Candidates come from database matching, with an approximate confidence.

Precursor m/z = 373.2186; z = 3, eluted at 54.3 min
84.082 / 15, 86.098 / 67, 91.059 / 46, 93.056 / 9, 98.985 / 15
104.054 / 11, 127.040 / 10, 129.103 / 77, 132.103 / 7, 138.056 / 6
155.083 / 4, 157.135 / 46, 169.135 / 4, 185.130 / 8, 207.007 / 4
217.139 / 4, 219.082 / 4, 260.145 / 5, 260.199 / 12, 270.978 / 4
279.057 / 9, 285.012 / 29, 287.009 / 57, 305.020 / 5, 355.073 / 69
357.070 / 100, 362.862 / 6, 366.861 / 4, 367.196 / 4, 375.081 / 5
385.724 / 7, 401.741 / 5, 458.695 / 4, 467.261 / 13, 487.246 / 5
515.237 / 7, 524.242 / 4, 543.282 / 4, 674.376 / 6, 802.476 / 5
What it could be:
* ALMKEEGVKL | almost certain
Calculated monoisotopic mass: 1116.6213 Da | Protein match: Activator of 90 kDa heat shock protein ATPase homolog 1 (AHSA1, O95433) | Species: Homo sapiens | Residues whose order the peaks leave open: A1-L2, E5-V8
Peak annotations:
- 84.082: immonium K-NH3
- 86.098: immonium L/I
- 104.054: immonium M
- 132.103: y1
- 157.135: a2
- 185.130: b2
- 260.199: y2
- 401.741: y7²⁺
- 467.261: y8²⁺
- 674.376: y6
- 802.476: y7

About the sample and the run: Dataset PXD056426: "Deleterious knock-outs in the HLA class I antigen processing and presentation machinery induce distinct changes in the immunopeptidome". Organism(s): Homo sapiens. Experimental condition: strain: HAP1; material: cultured cells; extract: HLA class I immunopeptides (W6/32 immunoprecipitation). Prep note: protease digestion skipped. Instrument: Q Exactive HF, HCD.